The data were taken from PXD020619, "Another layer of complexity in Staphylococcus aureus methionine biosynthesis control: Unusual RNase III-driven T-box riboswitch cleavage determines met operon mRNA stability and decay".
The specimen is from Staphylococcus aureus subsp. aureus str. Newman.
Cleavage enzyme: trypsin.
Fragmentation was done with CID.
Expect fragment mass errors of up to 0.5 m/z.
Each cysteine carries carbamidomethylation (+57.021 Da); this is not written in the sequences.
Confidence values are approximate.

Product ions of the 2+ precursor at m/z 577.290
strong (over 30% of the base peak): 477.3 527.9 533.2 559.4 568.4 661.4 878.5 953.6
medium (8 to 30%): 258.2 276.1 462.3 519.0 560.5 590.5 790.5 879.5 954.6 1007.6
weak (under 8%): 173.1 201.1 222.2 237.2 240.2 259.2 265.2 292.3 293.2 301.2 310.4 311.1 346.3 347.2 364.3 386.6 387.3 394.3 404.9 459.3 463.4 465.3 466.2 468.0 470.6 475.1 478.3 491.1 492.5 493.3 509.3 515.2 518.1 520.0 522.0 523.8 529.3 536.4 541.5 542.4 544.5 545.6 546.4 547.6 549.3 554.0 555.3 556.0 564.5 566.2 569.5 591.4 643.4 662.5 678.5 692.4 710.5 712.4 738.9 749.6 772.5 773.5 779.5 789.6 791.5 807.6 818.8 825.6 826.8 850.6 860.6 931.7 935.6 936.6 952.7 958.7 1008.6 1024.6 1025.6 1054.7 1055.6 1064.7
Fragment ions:
ion	m/z
y8^2	477.3
y9^2	527.9
p-H2O^2	568.4
y8	953.6
b8	878.5
y6	661.4
y7	790.5
y4	462.3
y8 M+1	954.6
y2	276.1
y2-H2O	258.2
y5	590.5
b9	1007.6
b8 M+1	879.5
y9-H2O^2	519.0
y7 M+1	791.5
y6 M+1	662.5
a4	465.3
b5-H2O	546.4
b3-H2O	346.3
y9	1054.7
b4	493.3
b2	201.1
y8-H2O	935.6
y6-H2O	643.4
y9 M+1	1055.6
y7-H2O	772.5
b5	564.5
b7	749.6
b6	692.4
b9 M+1	1008.6
y5 M+1	591.4
y4 M+1	463.4
b3	364.3
b8-H2O	860.6
Proposed peptide: VTYEAKGEEK
Confidence: high, 99%
Mods: none | Formula: C50H80N12O19 | Theoretical neutral mass: 1152.5663 Da | Intensity explained: 71% | Bonds covered: 9 of 9 | Order not shown by the fragments: none